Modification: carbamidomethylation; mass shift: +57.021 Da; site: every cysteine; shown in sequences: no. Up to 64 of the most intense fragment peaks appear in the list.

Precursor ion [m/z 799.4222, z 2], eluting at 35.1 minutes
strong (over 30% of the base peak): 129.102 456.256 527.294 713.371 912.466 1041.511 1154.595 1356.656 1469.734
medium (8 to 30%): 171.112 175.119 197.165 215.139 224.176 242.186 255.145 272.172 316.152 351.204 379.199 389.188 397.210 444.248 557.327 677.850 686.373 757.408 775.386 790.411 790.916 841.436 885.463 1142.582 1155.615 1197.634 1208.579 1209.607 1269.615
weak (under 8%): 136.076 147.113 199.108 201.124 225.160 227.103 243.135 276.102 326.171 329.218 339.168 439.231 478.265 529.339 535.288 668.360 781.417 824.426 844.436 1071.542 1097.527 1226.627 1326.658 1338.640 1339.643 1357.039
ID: KLSDLEAQWAPSPR [confident, 99%]
Elemental formula: C71H112N20O22 | Calculated monoisotopic mass: 1596.8260 Da | Bonds covered: 12 of 13
Assignments: y1 175.119, internal-LS 201.124, internal-LE-CO 215.139, b2-H2O 224.176, b2-NH3 225.160, b2 242.186, internal-LE 243.135, y2-NH3 255.145, y2 272.172, internal-LSD 316.152, b3 329.218, y4-NH3 439.231, b4 444.248, y4 456.256, y5 527.294, b5 557.327, b6-H2O 668.360, b6 686.373, y6 713.371, b7 757.408, precursor-H2O^2 790.411, precursor-NH3^2 790.916, y7 841.436, b8 885.463, y8 912.466, y9 1041.511, b9 1071.542, b10 1142.582, y10 1154.595, y11 1269.615, b12 1326.658, y12-H2O 1338.640, y12-NH3 1339.643, y12 1356.656, y13 1469.734

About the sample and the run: Experimental condition: run type: standard. The fragmentation method was HCD. Material: synthetic peptides.